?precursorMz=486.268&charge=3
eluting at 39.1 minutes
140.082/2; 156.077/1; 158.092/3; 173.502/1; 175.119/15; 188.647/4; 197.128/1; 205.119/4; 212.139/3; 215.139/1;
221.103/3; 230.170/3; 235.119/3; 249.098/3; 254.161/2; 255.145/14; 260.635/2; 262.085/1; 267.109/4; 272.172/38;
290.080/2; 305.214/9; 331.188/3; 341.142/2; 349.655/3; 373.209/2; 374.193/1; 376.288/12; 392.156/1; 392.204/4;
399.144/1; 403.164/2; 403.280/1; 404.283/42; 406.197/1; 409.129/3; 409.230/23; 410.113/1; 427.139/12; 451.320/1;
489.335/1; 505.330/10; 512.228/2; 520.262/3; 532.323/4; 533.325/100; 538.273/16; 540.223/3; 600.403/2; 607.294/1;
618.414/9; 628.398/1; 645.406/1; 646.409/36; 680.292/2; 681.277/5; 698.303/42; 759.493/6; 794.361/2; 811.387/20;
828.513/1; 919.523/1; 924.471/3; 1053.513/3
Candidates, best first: {"(tmtpro)-VEILC(cam)EHPR": "99%"}
Formula: C57[13C]7H106N16[15N]2O18S
Monoisotopic mass: 1455.7829 Da
Explained intensity: 91%
Source protein: Galectin (Lgalsl, B4F7A3)
Location: 298-306
Observed mass: 1455.782 Da
Identified fragments: 158.09 [y1-NH3]; 175.12 [y1]; 205.12 [y3²⁺]; 235.12 [internal-HP]; 249.10 [internal-EH-H2O]; 254.16 [y2-H2O]; 255.15 [y2-NH3]; 260.64 [y4-H2O²⁺]; 262.09 [internal-C(cam)E-CO]; 267.11 [internal-EH]; 272.17 [y2]; 290.08 [internal-C(cam)E]; 305.21 [tag ion]; 341.14 [y5-NH3²⁺]; 349.66 [y5²⁺]; 376.29 [a1]; 392.20 [y3-NH3]; 403.16 [internal-LC(cam)E]; 404.28 [b1]; 406.20 [y6²⁺]; 409.13 [internal-C(cam)EH-H2O]; 409.23 [y3]; 427.14 [internal-C(cam)EH]; 505.33 [a2]; 520.26 [y4-H2O]; 533.33 [b2]; 538.27 [y4]; 540.22 [internal-LC(cam)EH]; 618.41 [a3]; 628.40 [b3-H2O]; 646.41 [b3]; 680.29 [y5-H2O]; 681.28 [y5-NH3]; 698.30 [y5]; 759.49 [b4]; 794.36 [y6-NH3]; 811.39 [y6]; 919.52 [b5]; 924.47 [y7]; 1053.51 [y8]

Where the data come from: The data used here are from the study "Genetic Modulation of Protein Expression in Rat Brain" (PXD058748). The material is from Rattus norvegicus. Sample details: material: whole brain. Protease: trypsin. Fragmentation by HCD; spectra measured on Orbitrap Fusion.